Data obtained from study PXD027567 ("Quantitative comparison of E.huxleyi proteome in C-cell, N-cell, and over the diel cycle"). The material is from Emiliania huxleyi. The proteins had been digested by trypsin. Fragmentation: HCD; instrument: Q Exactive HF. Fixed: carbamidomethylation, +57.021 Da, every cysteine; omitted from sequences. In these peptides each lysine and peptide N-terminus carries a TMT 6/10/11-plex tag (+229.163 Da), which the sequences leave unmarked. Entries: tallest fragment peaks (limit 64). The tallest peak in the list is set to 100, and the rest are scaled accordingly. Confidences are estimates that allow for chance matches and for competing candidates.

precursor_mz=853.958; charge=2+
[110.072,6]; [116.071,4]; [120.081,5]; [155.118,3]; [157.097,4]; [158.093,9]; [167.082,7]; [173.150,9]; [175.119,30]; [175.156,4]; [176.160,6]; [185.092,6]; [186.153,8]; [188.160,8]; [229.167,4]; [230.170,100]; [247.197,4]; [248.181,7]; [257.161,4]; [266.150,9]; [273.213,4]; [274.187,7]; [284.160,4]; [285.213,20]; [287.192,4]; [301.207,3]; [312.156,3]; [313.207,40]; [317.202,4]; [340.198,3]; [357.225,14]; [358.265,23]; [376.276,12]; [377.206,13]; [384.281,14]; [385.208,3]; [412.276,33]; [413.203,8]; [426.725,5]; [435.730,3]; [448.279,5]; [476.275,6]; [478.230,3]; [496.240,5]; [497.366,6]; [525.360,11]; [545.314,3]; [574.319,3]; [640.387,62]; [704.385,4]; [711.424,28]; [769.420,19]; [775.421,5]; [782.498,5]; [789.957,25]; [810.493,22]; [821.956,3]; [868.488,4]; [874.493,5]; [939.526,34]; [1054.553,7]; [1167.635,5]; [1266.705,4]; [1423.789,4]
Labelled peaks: y(1)-NH3 at 158.093, y(1) at 175.119, whole tag at 230.170, y(2)-NH3 at 257.161, y(2) at 274.187, y(3)-CH4SO at 357.225, b(1) at 377.206, b(2)-CH4SO at 412.276, a(2) at 448.279, b(2) at 476.275, b(3)-CH4SO at 525.360, b(4)-CH4SO at 640.387, b(4) at 704.385, b(5)-CH4SO at 711.424, y(7)-CH4SO at 769.420, b(5) at 775.421, b(6)-CH4SO at 810.493, precursor-CH4SO++ at 821.956, y(8)-CH4SO at 868.488, b(6) at 874.493, y(9)-CH4SO at 939.526, y(10)-CH4SO at 1054.553, y(11)-CH4SO at 1167.635, y(12)-CH4SO at 1266.705
Candidate: M(+15.99)VIDAVPSVEM(+15.99)VR, probability 0.90
Modified residues: oxidation on M1 and oxidation on M11 | Molecular formula: C70[13C]4H128N17[15N]O23S2 | Calculated monoisotopic mass: 1705.8946 Da | Bond coverage: 7 of 12 | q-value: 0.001 | Precursor neutral mass: 1705.901 Da | Order not fixed by the main ion series: I3-D4, P7-M11